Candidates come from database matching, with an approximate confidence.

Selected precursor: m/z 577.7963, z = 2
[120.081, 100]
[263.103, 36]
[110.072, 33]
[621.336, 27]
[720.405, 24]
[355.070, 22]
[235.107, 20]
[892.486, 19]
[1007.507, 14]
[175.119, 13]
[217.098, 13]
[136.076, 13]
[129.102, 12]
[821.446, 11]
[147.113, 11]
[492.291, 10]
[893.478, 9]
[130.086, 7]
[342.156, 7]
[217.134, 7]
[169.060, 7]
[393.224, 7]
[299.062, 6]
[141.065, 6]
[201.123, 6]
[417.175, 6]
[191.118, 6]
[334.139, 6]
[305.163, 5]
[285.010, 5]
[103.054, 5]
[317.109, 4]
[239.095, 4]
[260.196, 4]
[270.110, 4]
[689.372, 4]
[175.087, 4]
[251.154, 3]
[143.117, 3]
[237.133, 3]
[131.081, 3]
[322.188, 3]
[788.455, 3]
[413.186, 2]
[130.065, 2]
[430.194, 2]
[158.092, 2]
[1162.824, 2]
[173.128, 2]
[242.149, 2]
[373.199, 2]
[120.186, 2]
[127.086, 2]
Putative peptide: FDATVEVAFR, probability 0.99
PTMs: none | Chemical formula: C53H79N13O16 | Monoisotopic mass: 1153.5768 Da | Mass error: +1.1 ppm | Matched intensity: 58% | Bond coverage: 9 of 9 | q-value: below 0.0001 | Species: Bacillus subtilis | Stretches of unproven order: none
Assignments: 175.119 (y1), 322.188 (y2), 393.224 (y3), 492.291 (y4), 621.336 (y5), 720.405 (y6), 821.446 (y7), 892.486 (y8), 1007.507 (y9), 263.103 (b2), 334.139 (b3), 158.092 (y1-NH3), 305.163 (y2-NH3), 417.175 (b4-H2O), 235.107 (a2), 173.128 (internal TV-CO), 201.123 (internal TV), 120.081 (immonium F)

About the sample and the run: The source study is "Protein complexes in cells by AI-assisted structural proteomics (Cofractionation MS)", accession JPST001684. The sample was obtained from Bacillus subtilis subsp. subtilis str. 168. Sample details: strain: 168. The protease here was trypsin. Instrument of acquisition: Q Exactive.